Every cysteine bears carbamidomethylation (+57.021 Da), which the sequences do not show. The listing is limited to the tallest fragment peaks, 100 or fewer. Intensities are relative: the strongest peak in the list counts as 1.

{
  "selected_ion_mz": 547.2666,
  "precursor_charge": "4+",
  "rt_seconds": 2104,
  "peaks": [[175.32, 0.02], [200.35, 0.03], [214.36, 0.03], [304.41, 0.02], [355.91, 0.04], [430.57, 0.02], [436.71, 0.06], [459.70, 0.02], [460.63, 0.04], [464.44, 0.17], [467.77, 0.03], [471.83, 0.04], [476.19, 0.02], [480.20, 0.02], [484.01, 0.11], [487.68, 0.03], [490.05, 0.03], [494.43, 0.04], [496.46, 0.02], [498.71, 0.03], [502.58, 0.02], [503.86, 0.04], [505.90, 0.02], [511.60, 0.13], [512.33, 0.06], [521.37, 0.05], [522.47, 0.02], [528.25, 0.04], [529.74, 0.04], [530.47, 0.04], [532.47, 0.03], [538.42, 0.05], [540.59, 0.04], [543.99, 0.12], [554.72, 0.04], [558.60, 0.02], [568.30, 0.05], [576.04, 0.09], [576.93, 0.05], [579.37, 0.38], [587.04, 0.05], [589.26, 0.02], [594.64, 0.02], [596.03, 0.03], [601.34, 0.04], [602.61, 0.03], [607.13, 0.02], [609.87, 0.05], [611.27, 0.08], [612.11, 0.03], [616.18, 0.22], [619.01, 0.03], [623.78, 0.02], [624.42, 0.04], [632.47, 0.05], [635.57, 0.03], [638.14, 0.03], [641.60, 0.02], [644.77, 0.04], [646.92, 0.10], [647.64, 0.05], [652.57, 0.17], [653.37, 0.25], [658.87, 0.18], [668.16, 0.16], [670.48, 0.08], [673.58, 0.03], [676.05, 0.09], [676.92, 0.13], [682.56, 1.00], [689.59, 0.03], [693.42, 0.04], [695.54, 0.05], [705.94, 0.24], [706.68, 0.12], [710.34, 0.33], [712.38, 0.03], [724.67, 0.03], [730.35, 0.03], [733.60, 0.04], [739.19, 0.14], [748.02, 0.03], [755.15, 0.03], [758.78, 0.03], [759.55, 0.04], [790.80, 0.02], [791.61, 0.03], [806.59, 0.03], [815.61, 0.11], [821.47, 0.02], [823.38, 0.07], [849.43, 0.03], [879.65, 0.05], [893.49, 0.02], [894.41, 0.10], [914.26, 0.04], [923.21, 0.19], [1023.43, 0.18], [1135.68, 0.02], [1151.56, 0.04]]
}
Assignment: AAAQSKLNNHKEAIMDCER
Estimated confidence: near certain
Formula: C88H148N30O31S2
Error: +0.2 ppm
Bonds covered: 12 of 18
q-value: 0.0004
From protein: Small glutamine-rich tetratricopeptide repeat-containing protein beta isoform X1 (SGTB, A0A6J0SSJ4)
Observed mass: 2185.037 Da
Assignments: y1 (175.32), y3 (464.44), y4 (579.37), b12^2 (646.92), b7-18 or y16-18^3 (652.57), b7-17 (653.37), b7 (670.48), b13^2 (682.56), y18^3 (705.94), y5 (710.34), b14^2 (739.19), y13^2 (815.61), y6 (823.38), y7 (894.41), y15^2 (923.21), y8 (1023.43), y9 (1151.56)

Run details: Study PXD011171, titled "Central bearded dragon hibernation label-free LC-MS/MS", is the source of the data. The specimen is from Pogona vitticeps. Digestion protease: trypsin. Data acquired on Orbitrap Fusion Lumos. Low-resolution MS/MS; allow 0.5 m/z on fragment masses.